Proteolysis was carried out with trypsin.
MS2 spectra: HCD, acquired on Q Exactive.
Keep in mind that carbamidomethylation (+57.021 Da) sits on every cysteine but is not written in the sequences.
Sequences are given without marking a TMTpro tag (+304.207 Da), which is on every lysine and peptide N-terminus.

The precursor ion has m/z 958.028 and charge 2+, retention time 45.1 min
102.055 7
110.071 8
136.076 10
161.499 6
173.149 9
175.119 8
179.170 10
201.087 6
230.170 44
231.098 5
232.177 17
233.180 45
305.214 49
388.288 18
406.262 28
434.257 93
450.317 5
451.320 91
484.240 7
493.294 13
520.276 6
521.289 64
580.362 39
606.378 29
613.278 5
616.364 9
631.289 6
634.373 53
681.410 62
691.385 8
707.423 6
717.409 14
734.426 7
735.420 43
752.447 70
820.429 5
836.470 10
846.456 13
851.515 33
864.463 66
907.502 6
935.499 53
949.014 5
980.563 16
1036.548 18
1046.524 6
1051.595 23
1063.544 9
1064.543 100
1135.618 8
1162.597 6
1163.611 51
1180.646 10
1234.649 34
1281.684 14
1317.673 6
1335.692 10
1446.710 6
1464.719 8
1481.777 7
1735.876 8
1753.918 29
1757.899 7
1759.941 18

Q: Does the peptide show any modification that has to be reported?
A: No, none.

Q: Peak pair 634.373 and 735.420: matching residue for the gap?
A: Spacing 101.047 -> threonine (T), residue mass 101.048.

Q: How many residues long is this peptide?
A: The peptide is 12 residues long.

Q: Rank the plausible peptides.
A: ESLTEAEVATEK (99%)

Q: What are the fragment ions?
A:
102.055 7 immonium E
110.071 8 ?
136.076 10 ?
161.499 6 ?
173.149 9 ?
175.119 8 ?
179.170 10 ?
201.087 6 int(EA)
230.170 44 ?
231.098 5 int(TE)
232.177 17 ?
233.180 45 ?
305.214 49 tag ion
388.288 18 ?
406.262 28 a1
434.257 93 b1
450.317 5 ?
451.320 91 y1
484.240 7 ?
493.294 13 a2
520.276 6 ?
521.289 64 b2
580.362 39 y2
606.378 29 a3
613.278 5 ?
616.364 9 b3-H2O
631.289 6 ?
634.373 53 b3
681.410 62 y3
691.385 8 ?
707.423 6 a4
717.409 14 b4-H2O
734.426 7 ?
735.420 43 b4
752.447 70 y4
820.429 5 ?
836.470 10 a5
846.456 13 b5-H2O
851.515 33 y5
864.463 66 b5
907.502 6 a6
935.499 53 b6
949.014 5 ?
980.563 16 y6
1036.548 18 a7
1046.524 6 b7-H2O
1051.595 23 y7
1063.544 9 ?
1064.543 100 b7
1135.618 8 a8
1162.597 6 ?
1163.611 51 b8
1180.646 10 y8
1234.649 34 b9
1281.684 14 y9
1317.673 6 ?
1335.692 10 b10
1446.710 6 ?
1464.719 8 ?
1481.777 7 ?
1735.876 8 ?
1753.918 29 ?
1757.899 7 ?
1759.941 18 ?

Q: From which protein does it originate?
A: DNA ligase 1 (LIG1, P18858), residues 162 to 173.

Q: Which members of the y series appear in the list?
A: y1, y2, y3, y4, y5, y6, y7, y8 and y9.

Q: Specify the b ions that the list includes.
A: b1, b2, b3, b4, b5, b6, b7, b8, b9 and b10.

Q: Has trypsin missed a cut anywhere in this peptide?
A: There are none.